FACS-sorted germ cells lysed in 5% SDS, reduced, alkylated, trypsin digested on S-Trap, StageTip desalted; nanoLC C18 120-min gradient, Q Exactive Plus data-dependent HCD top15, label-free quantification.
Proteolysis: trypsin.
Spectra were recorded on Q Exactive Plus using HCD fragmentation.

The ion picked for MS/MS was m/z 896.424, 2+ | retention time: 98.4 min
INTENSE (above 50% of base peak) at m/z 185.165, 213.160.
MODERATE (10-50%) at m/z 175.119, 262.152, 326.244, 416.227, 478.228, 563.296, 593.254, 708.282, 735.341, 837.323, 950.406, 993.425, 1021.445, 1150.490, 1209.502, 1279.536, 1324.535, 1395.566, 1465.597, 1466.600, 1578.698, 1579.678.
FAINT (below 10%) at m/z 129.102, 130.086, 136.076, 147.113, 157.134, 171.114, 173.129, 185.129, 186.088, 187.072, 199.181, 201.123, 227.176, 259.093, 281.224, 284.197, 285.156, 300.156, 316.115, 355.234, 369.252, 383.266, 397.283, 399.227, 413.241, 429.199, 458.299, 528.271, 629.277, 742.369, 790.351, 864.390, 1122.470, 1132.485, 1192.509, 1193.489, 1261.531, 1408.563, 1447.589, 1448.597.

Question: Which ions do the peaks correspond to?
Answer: y1 = 175.119, y4 = 416.227, y5 = 563.296, y7 = 735.341, y8 = 864.390, y9 = 993.425, y10 = 1122.470, y11 = 1209.502, y12 = 1324.535, y13 = 1395.566, y14 = 1466.600, y15 = 1579.678, y15^2 = 790.351, b2 = 213.160, b3 = 326.244, b4 = 397.283, y14-18 = 1448.597, a2 = 185.165, LA-28 internal = 157.134, LA internal = 185.129, AD internal = 187.072, LL-28 internal = 199.181, LL internal = 227.176, EE internal = 259.093, EEG internal = 316.115, LLAA internal = 369.252

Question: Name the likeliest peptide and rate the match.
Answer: VLLAADSEEEGDFPSGR
ID confidence: almost certain, 99%
Likely interfering peptide: VLLGEEEALEDDSESR, 2+, precursor 895.92. Ions: y2 = 262.152, b4 = 383.266, y4 = 478.228, y5 = 593.254, y6 = 708.282, y7 = 837.323, y8 = 950.406, y9 = 1021.445, y10 = 1150.490, y11 = 1279.536, y13 = 1465.597